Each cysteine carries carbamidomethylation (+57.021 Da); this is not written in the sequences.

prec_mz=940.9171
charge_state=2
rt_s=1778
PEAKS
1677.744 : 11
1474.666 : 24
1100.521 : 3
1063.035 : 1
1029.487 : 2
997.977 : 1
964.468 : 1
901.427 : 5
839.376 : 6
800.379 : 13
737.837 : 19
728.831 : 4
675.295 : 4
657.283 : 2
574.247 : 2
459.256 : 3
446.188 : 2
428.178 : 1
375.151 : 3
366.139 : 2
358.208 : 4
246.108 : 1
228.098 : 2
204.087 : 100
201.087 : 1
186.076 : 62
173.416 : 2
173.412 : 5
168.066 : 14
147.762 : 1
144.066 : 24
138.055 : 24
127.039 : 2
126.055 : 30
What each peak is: 358.208 is y3 | 459.256 is y4 | 800.379 is y7 | 901.427 is y8 | 1029.487 is y9 | 1100.521 is y10
Ranked matches:
1. S[HexNAc]S[HexNAc]AEAQTPEDTPNK (confidence 0.35)
2. other (confidence 0.65)

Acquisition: The biological material was derived from Homo sapiens. Sample details: strain: OVCAR-3; material: total cell lysate; genotype: COSMC knockout (SimpleCell); medium: RPMI 1640 with 10% fetal calf serum; health: ovarian cancer; extract: VVA lectin weak affinity chromatography Tn-glycopeptide enrichment. Proteins were subjected to digestion with trypsin. How were the spectra acquired? On Orbitrap Fusion, using HCD.